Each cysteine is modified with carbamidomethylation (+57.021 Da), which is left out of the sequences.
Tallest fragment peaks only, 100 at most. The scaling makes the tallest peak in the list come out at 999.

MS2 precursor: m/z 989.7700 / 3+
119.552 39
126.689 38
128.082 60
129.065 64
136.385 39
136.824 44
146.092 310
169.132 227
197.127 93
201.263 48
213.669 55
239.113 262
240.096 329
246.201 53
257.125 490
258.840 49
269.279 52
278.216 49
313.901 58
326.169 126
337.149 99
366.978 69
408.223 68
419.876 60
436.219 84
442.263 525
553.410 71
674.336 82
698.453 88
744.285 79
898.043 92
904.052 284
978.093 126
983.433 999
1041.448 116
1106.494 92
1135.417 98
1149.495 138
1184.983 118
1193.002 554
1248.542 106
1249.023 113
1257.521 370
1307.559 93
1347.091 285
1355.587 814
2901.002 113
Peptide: QQPVESSEDSSDESDSSSEEEKKPPTK isolated at M+1
ID confidence: 90%
Formula: C118H188N32O57; Calculated monoisotopic mass: 2965.2796 Da; Matched intensity: 69%; Bond coverage: 7 of 26; Source protein: Nucleolar and coiled-body phosphoprotein 1 (NOLC1, Q14978); Position in protein: 316-342; Observed mass: 2966.288 Da (M+1 peak); Residues whose order the peaks leave open: P3-V4, S7-E8, D9-E21, P24-K27
Ion assignments: 169.132 is PV-CO internal; 197.127 is PV internal; 239.113 is b2-H2O; 240.096 is b2-NH3; 257.125 is b2; 326.169 is PVE internal; 337.149 is b3-NH3; 436.219 is b4-NH3; 442.263 is y4; 698.453 is y6; 904.052 is y25^3+; 983.433 is precursor-H2O^3+; 1041.448 is y19^2+; 1149.495 is y21^2+; 1193.002 is y22^2+; 1249.023 is y23-NH3^2+; 1257.521 is y23^2+; 1355.587 is y25^2+

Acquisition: Taxon: Homo sapiens. Proteolysis was carried out with trypsin. Precursors were fragmented using HCD.